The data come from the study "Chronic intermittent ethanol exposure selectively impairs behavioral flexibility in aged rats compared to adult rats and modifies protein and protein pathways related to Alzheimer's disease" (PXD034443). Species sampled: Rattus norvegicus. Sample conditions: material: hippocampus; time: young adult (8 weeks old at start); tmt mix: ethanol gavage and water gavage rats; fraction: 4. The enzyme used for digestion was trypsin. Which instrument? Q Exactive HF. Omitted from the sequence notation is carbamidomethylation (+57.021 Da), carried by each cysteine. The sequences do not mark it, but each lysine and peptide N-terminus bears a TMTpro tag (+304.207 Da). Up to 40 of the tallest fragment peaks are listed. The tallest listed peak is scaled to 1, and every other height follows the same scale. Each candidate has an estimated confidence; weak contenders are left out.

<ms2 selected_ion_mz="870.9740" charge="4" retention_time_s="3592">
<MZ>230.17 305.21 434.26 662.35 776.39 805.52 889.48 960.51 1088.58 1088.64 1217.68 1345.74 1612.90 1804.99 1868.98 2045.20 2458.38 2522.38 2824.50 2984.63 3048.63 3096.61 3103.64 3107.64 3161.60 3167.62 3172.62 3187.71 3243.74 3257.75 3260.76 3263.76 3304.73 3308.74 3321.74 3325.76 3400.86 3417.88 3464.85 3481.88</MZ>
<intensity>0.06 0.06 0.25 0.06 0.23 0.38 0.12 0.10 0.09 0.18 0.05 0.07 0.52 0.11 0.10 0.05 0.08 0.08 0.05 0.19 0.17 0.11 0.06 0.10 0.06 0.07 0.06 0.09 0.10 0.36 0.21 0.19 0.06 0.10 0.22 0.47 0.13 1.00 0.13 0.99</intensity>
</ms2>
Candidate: EPMNLASQM(ox)NKPGIQEPADKPTR
Confidence: very high
PTMs: oxidation on M9 | Molecular formula: C131[13C]21H253N35[15N]6O46S2 | Precursor mass error: -0.5 ppm | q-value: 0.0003 | Organism: Rattus norvegicus | Measured neutral mass: 3479.867 Da | Residues whose order the peaks leave open: P2-M3, S7-N10, P12-I14, P17-D19, K20-R23
Assigned peaks:
805.52 → y(4)
1088.64 → y(7)
1217.68 → y(8)
1345.74 → y(9)
1612.90 → y(12)
2045.20 → y(13)
434.26 → b(1)
662.35 → b(3)
776.39 → b(4)
889.48 → b(5)
960.51 → b(6)
1868.98 → b(11)
1804.99 → b(11)-CH4SO
3187.71 → b(21)-H2O
305.21 → intact tag